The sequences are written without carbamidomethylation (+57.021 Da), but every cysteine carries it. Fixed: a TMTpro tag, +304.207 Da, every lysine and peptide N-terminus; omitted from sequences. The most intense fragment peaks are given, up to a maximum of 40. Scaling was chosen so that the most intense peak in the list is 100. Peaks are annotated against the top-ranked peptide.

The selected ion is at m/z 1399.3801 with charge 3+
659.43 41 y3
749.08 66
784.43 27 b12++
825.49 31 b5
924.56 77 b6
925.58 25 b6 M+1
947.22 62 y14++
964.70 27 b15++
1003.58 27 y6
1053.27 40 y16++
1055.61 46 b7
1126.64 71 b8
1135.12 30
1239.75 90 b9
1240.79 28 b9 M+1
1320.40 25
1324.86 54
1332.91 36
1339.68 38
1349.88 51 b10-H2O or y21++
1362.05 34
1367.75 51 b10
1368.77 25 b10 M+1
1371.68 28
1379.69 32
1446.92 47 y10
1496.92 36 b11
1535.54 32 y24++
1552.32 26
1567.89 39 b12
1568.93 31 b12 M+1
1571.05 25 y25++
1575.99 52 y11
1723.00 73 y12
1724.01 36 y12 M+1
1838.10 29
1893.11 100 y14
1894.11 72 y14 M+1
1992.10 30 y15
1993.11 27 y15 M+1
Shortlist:
1. FQSSAVMALQEACEAYLVGLFEDTNLCAIHAK selected as M+1 (0.50)
2. FQSSAVMALQEACEAYLVGLFEDTN(+0.98)LCAIHAK (0.25)
Either deamidation, or the instrument picked a heavier isotope.
Precursor neutral mass: 4195.118 Da (M+1 peak)

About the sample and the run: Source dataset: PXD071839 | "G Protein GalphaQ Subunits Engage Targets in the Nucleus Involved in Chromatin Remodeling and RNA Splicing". The sample was obtained from Homo sapiens. Sample details: strain: HEK293A; material: cells; extract: streptavidin pulldown of biotinylated proteins; multiplexed conditions: Galphaq(Q209L)-TurboID, Galphaq(wild type)-TurboID, TurboID-CaaX control. The proteins underwent trypsin digestion. These are CID spectra acquired on Orbitrap Fusion. MS2 resolution: low (0.5 m/z tolerance).